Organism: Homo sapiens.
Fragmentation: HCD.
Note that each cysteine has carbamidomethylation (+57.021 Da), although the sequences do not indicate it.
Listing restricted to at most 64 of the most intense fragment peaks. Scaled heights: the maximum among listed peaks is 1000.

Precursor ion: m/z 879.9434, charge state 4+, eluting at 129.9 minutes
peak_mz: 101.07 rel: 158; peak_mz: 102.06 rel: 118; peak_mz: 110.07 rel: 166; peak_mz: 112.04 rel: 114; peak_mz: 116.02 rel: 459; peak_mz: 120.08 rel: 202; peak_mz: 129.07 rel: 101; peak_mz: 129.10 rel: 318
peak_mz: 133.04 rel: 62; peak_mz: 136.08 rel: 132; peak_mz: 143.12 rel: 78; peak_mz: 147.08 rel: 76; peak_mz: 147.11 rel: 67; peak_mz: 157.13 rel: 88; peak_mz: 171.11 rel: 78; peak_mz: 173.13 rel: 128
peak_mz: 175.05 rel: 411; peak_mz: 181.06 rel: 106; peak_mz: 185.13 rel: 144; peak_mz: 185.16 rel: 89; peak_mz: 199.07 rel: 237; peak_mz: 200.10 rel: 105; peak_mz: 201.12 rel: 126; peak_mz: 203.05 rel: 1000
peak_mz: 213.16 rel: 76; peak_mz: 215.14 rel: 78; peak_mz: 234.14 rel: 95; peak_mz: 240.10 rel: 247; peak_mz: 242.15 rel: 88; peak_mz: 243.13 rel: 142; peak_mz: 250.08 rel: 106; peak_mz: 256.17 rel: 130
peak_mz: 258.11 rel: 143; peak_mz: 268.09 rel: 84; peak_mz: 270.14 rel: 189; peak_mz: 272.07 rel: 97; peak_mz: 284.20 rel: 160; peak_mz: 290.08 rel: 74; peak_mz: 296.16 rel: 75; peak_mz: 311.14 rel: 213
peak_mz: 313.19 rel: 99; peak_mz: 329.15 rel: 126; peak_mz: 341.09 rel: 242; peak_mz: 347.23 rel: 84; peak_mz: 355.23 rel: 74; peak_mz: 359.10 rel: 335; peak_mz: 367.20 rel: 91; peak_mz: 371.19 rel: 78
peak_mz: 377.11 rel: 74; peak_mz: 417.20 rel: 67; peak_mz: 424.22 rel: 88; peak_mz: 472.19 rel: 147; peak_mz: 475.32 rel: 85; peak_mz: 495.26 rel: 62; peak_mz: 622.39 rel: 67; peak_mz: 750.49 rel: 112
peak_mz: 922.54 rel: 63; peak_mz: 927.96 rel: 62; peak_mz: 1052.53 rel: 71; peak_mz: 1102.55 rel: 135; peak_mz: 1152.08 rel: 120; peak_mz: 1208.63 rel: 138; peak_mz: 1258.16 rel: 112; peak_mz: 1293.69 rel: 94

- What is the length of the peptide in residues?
  The peptide has 30 residues.

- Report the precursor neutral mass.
  First m/z − 1.00728, then × 4: 3515.744 Da.

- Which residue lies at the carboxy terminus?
  Lysine [K].

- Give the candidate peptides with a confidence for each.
  [Acetyl]-CSSLEQALAVLVTTFHKYSCQEGDKFKLSK
Probability correct: 99%
Runners-up: n/a

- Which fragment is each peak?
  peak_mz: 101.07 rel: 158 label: Imm-Q; peak_mz: 102.06 rel: 118 label: Imm-E; peak_mz: 110.07 rel: 166 label: Imm-H; peak_mz: 112.04 rel: 114 label: n/a; peak_mz: 116.02 rel: 459 label: n/a; peak_mz: 120.08 rel: 202 label: Imm-F; peak_mz: 129.07 rel: 101 label: n/a; peak_mz: 129.10 rel: 318 label: y1-H2O
peak_mz: 133.04 rel: 62 label: Imm-C(cam); peak_mz: 136.08 rel: 132 label: Imm-Y; peak_mz: 143.12 rel: 78 label: int. AV-CO; peak_mz: 147.08 rel: 76 label: n/a; peak_mz: 147.11 rel: 67 label: y1; peak_mz: 157.13 rel: 88 label: int. AL-CO; peak_mz: 171.11 rel: 78 label: int. AV; peak_mz: 173.13 rel: 128 label: int. SL-CO
peak_mz: 175.05 rel: 411 label: a1; peak_mz: 181.06 rel: 106 label: n/a; peak_mz: 185.13 rel: 144 label: int. AL; peak_mz: 185.16 rel: 89 label: int. VL-CO; peak_mz: 199.07 rel: 237 label: n/a; peak_mz: 200.10 rel: 105 label: int. QA; peak_mz: 201.12 rel: 126 label: int. SL; peak_mz: 203.05 rel: 1000 label: b1
peak_mz: 213.16 rel: 76 label: int. VL; peak_mz: 215.14 rel: 78 label: int. LE-CO; peak_mz: 234.14 rel: 95 label: y2; peak_mz: 240.10 rel: 247 label: int. EQ-H2O; peak_mz: 242.15 rel: 88 label: n/a; peak_mz: 243.13 rel: 142 label: int. LE; peak_mz: 250.08 rel: 106 label: n/a; peak_mz: 256.17 rel: 130 label: int. ALA
peak_mz: 258.11 rel: 143 label: int. EQ; peak_mz: 268.09 rel: 84 label: n/a; peak_mz: 270.14 rel: 189 label: n/a; peak_mz: 272.07 rel: 97 label: b2-H2O; peak_mz: 284.20 rel: 160 label: int. LAV; peak_mz: 290.08 rel: 74 label: b2; peak_mz: 296.16 rel: 75 label: n/a; peak_mz: 311.14 rel: 213 label: int. EQA-H2O
peak_mz: 313.19 rel: 99 label: int. QAL; peak_mz: 329.15 rel: 126 label: int. EQA; peak_mz: 341.09 rel: 242 label: n/a; peak_mz: 347.23 rel: 84 label: y3; peak_mz: 355.23 rel: 74 label: int. ALAV; peak_mz: 359.10 rel: 335 label: b3-H2O; peak_mz: 367.20 rel: 91 label: n/a; peak_mz: 371.19 rel: 78 label: int. LEQ
peak_mz: 377.11 rel: 74 label: b3; peak_mz: 417.20 rel: 67 label: int. SSLE; peak_mz: 424.22 rel: 88 label: n/a; peak_mz: 472.19 rel: 147 label: b4-H2O; peak_mz: 475.32 rel: 85 label: y4; peak_mz: 495.26 rel: 62 label: n/a; peak_mz: 622.39 rel: 67 label: y5; peak_mz: 750.49 rel: 112 label: y6
peak_mz: 922.54 rel: 63 label: y8; peak_mz: 927.96 rel: 62 label: y15²⁺; peak_mz: 1052.53 rel: 71 label: n/a; peak_mz: 1102.55 rel: 135 label: y18²⁺; peak_mz: 1152.08 rel: 120 label: y19²⁺; peak_mz: 1208.63 rel: 138 label: y20²⁺; peak_mz: 1258.16 rel: 112 label: y21²⁺; peak_mz: 1293.69 rel: 94 label: y22²⁺

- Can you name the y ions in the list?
  y1, y2, y3, y4, y5, y6, y8, y15, y18, y19, y20, y21 and y22.

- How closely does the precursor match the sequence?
  The m/z should be 879.9430 in theory, so the error is +0.5 ppm.

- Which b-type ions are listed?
  b1, b2 and b3.

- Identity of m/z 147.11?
  You are looking at y1 at m/z 147.11, which corresponds to the last residue (K), charge 1+.